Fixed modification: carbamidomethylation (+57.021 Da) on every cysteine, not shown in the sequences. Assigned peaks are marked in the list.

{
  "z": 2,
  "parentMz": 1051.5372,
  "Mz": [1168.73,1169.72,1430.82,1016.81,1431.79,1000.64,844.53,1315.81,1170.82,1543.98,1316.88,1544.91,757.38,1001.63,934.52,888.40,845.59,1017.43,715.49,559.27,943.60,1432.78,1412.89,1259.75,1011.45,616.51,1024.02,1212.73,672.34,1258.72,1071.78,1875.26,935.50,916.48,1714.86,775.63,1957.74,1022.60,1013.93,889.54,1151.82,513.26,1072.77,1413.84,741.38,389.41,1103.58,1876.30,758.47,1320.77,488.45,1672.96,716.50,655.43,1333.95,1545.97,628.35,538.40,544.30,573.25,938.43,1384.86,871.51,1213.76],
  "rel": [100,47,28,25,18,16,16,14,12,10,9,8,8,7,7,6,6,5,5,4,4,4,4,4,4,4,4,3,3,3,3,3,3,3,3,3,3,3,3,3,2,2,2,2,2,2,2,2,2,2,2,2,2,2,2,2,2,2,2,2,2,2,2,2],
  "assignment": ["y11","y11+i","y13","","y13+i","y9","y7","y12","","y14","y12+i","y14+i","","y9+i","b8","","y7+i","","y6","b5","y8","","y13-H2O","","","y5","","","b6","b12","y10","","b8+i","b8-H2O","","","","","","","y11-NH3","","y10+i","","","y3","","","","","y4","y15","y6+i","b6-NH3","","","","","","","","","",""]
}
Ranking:
1. VQDSEIS(fo)FPAGVEVQVLEK (90%)
Modified residues: formylation on S7
Calculated mass: 2101.0579 Da
Explained intensity: 72%
Cleavages seen: 13 of 18
Taxon: Homo sapiens

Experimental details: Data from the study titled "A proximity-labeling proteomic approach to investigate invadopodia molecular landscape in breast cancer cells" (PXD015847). Source organism: Homo sapiens. Conditions of this sample: strain: MDA-MB-231; material: cells; extract: avidin pulldown of biotinylated proteins. Proteins were digested with trypsin. Data were collected on LTQ Orbitrap Velos. Fragment tolerance: 0.5 m/z.